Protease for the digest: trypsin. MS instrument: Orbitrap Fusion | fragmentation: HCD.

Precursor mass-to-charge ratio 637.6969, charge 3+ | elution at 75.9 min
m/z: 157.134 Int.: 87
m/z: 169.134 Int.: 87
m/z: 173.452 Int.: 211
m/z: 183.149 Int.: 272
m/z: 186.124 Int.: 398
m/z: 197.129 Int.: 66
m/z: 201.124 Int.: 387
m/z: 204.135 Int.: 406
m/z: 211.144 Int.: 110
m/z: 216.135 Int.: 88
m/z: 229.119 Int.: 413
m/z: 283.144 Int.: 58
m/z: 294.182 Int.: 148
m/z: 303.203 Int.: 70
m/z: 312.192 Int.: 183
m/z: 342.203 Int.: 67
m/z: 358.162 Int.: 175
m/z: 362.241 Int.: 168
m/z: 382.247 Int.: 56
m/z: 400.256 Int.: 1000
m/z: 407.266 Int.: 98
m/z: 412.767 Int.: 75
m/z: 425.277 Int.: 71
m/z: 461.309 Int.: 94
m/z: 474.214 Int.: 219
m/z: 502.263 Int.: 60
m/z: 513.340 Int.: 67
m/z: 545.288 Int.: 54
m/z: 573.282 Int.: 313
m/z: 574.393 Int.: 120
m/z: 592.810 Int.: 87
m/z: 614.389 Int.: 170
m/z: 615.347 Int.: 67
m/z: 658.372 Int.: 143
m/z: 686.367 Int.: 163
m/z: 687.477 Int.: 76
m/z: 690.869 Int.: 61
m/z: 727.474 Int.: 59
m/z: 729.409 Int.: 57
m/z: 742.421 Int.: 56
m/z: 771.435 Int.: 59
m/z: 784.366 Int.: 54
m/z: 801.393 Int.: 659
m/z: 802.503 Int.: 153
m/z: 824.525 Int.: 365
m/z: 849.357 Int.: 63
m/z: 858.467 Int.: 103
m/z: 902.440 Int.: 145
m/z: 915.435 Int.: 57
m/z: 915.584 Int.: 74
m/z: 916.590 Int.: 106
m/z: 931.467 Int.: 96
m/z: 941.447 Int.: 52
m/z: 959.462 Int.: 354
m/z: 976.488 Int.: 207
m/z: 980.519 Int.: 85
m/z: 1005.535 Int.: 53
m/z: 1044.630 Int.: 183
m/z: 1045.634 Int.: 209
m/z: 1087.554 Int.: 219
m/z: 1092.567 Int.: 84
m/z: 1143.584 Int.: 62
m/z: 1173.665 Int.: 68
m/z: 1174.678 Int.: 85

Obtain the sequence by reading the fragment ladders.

The precursor appears at m/z 637.6969 with charge 3+; its neutral mass is 1910.069 Da.

y series, C-terminal end first, starting from the mass of water plus a proton (19.018):
y2 204.135: +185.117 = a gap, perhaps G + K
y3 303.203: +99.068 = V
y4 400.256: +97.053 = P
y5 513.340: +113.084 = L/I
y6 614.389: +101.049 = T
y7 727.474: +113.085 = L/I
y8 824.525: +97.051 = P
From: last y ion; to: whole peptide (MH+); difference: 1086.55 = a gap (residues unknown)

Here is the b series, read from the N-terminus and starting from a proton (1.007):
b ion 474.214: +473.207 = a gap (residues unknown)
b ion 573.282: +99.068 = V
b ion 686.367: +113.085 = L/I
b ion 801.393: +115.026 = D
b ion 902.440: +101.047 = T
b ion 959.462: +57.022 = G
b ion 1087.554: +128.092 = K

So far the sequence reads {473.207}VLDTGKPLTLPV{185.117}, with masses in place of the unread parts. L = Leu or Ile.

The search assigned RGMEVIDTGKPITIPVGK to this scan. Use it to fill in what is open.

RGME accounts for the 473.207 gap (calc. 473.206).
GK accounts for the 185.117 gap (calc. 185.116).
Total: 1910.066 Da calculated, 1910.069 Da from the precursor.

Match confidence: 0.99
Labelled peaks: 204.135 y_2 +GK; 303.203 y_3 +V; 400.256 y_4 +P; 513.340 y_5 +I; 614.389 y_6 +T; 727.474 y_7 +I; 824.525 y_8 +P; 412.767 y_8++; 474.214 b_4; 573.282 b_5 +V; 686.367 b_6 +I; 801.393 b_7 +D; 902.440 b_8 +T; 959.462 b_9 +G; 1087.554 b_10 +K; 592.810 b_11++ +P; 186.124 y_2-H2O; 382.247 y_4-H2O; 784.366 b_7-NH3; 941.447 b_9-H2O; 690.869 b_13-H2O++; 545.288 a_5; 658.372 a_6; 931.467 a_9; 169.134 internal-PV-CO; 183.149 internal-PI-CO; 197.129 internal-PV; 201.124 internal-EV-CO; 211.144 internal-PI; 229.119 internal-EV; 294.182 internal-PIT-H2O; 312.192 internal-PIT; 342.203 internal-EVI; 425.277 internal-PITI